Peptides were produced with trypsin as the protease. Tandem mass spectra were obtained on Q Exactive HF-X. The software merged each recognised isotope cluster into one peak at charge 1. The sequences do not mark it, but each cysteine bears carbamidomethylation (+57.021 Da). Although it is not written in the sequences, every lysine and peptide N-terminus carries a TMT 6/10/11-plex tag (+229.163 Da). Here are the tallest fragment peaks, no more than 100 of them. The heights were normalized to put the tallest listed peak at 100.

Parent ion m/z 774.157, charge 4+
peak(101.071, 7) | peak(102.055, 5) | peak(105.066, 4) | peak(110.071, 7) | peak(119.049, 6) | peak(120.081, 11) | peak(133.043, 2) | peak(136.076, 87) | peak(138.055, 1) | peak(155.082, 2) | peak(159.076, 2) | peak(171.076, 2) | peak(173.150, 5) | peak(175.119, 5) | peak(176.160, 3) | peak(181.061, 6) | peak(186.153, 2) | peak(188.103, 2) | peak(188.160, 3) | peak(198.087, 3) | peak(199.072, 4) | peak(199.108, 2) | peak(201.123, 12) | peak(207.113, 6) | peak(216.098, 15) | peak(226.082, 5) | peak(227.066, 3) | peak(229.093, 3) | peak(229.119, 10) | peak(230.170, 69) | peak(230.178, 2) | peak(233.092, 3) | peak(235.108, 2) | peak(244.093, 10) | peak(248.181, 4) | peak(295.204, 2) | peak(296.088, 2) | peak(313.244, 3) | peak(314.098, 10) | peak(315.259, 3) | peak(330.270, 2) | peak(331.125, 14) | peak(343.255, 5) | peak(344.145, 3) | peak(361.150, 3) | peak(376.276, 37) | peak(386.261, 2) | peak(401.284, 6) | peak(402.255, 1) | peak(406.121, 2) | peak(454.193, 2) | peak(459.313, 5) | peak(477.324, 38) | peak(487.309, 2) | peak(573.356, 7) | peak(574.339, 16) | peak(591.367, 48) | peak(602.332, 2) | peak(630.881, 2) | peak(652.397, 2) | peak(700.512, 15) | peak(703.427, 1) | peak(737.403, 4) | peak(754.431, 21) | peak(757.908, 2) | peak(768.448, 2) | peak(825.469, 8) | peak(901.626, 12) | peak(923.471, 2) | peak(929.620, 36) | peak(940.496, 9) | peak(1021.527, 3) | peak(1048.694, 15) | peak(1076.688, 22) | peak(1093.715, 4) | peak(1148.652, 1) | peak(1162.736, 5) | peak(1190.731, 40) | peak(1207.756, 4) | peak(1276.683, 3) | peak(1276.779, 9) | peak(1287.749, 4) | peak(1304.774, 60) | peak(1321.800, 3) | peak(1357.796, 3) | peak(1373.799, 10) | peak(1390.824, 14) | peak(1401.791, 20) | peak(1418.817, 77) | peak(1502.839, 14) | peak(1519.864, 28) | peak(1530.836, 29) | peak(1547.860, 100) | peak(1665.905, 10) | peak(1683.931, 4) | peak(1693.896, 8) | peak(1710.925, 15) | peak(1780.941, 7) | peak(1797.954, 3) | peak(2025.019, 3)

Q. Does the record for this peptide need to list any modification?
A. No reportable modification.

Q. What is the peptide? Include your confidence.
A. LKTQFNNNEYSQDLDAYNTK
Est. probability: 99%

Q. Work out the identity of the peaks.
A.
101.071: imm Q
102.055: imm E
120.081: imm F
136.076: imm Y
188.103: internal SQ-CO
198.087: internal SQ-H2O
201.123: internal DL-CO
207.113: internal AY-CO
216.098: internal SQ
226.082: internal NE-H2O
229.093: internal NN
229.119: internal DL
230.170: intact tag
235.108: internal AY
244.093: internal NE
315.259: a1+
331.125: internal SQD
343.255: b1+
344.145: internal DLD
376.276: y1+
401.284: b3++
459.313: y2-H2O+
477.324: y2+
573.356: y3-H2O+
574.339: y3-NH3+
591.367: y3+
700.512: b2+
737.403: y4-NH3+
754.431: y4+
825.469: y5+
901.626: a4+
923.471: y6-NH3+
929.620: b4+
940.496: y6+
1048.694: a5+
1076.688: b5+
1162.736: a6+
1190.731: b6+
1276.779: a7+
1287.749: b7-NH3+
1304.774: b7+
1390.824: a8+
1401.791: b8-NH3+
1418.817: b8+
1519.864: a9+
1530.836: b9-NH3+
1547.860: b9+
1693.896: b10-NH3+
1710.925: b10+
1780.941: b11-NH3+
1797.954: b11+

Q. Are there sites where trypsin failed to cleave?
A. Missed cleavages: 1; C-terminal to K2.

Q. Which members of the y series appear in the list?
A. y1, y2, y3, y4, y5 and y6.

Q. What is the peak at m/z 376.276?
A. m/z 376.276 corresponds to y1+, i.e. the last residue (K), charge 1+.

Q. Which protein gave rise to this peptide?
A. Apolipoprotein B-100 (APOB, P04114), residues 1983 to 2002.